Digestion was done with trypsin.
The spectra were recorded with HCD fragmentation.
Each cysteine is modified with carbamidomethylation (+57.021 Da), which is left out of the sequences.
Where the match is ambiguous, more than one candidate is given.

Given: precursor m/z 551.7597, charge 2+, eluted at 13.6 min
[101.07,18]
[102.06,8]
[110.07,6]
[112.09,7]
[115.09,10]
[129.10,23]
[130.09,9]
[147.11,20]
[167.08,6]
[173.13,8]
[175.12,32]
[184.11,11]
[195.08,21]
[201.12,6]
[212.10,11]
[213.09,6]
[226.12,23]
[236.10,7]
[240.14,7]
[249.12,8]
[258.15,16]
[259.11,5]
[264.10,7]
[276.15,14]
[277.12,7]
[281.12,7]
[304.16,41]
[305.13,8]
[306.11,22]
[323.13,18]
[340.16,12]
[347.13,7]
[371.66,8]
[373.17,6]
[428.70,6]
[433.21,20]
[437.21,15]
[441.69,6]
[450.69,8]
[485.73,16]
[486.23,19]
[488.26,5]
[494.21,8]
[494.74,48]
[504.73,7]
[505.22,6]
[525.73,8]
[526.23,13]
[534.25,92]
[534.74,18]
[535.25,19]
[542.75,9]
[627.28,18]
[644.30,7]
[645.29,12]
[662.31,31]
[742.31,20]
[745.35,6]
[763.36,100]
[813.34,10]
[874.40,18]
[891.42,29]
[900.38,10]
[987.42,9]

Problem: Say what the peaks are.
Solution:
* 101.07 = imm Q
* 102.06 = imm E
* 112.09 = imm R-NH3
* 175.12 = y1
* 184.11 = a2
* 195.08 = b2-NH3
* 212.10 = b2
* 226.12 = internal PQ
* 304.16 = y2
* 323.13 = b3-NH3
* 340.16 = b3
* 433.21 = y3
* 437.21 = y7-H2O++
* 485.73 = y8-H2O++
* 486.23 = y8-NH3++
* 494.74 = y8++
* 534.25 = y4
* 542.75 = precursor-H2O++
* 644.30 = y5-H2O
* 645.29 = y5-NH3
* 662.31 = y5
* 745.35 = y6-H2O
* 763.36 = y6
* 874.40 = y7-NH3
* 891.42 = y7

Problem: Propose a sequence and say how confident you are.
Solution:
* NPQTQTEER (99%)

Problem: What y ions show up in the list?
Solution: y1, y2, y3, y4, y5, y6, y7 and y8.

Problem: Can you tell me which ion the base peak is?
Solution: The peak at m/z 763.36 is the ion y6, which here means the last 6 residues (TQTEER), charge 1+.